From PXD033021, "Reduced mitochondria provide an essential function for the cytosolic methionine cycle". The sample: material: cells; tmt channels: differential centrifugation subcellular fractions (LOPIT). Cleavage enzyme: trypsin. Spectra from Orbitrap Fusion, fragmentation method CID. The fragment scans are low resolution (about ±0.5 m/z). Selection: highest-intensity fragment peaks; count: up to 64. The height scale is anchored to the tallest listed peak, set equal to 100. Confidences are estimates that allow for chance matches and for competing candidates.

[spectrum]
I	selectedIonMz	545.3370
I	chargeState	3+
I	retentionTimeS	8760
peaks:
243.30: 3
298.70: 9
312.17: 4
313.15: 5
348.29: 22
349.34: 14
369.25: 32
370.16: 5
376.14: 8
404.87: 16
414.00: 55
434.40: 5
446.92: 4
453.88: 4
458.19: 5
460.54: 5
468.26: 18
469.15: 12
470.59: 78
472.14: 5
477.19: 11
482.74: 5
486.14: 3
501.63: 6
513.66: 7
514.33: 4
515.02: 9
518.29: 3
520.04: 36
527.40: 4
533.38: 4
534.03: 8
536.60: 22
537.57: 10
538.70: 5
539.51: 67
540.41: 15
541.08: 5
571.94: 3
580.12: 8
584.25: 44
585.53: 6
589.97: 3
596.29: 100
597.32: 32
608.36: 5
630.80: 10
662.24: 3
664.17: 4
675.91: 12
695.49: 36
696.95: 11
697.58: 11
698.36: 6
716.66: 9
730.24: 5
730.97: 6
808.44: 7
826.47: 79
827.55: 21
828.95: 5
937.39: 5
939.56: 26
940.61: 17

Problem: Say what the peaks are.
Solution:
| m/z | ion |
|---|---|
| 298.70 | y6^2 |
| 312.17 | y2 |
| 348.29 | y7^2 |
| 369.25 | y3 |
| 370.16 | y3+i |
| 404.87 | y8^2 |
| 414.00 | b6^2 |
| 468.26 | y4 |
| 470.59 | b7^2 |
| 520.04 | b8^2 |
| 584.25 | b4 or b10^2 |
| 596.29 | y6 |
| 597.32 | y6+i |
| 695.49 | y7 |
| 697.58 | b5 |
| 826.47 | b6 |
| 827.55 | b6+i |
| 937.39 | y9 |
| 939.56 | b7 |
| 940.61 | b7+i |

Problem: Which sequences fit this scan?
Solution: [+229.1629]-LGALIELVGAVGHR - 0.99

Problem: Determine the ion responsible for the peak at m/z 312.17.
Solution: mz=312.17; ion=y2; description=the last 2 residues (HR), charge 1+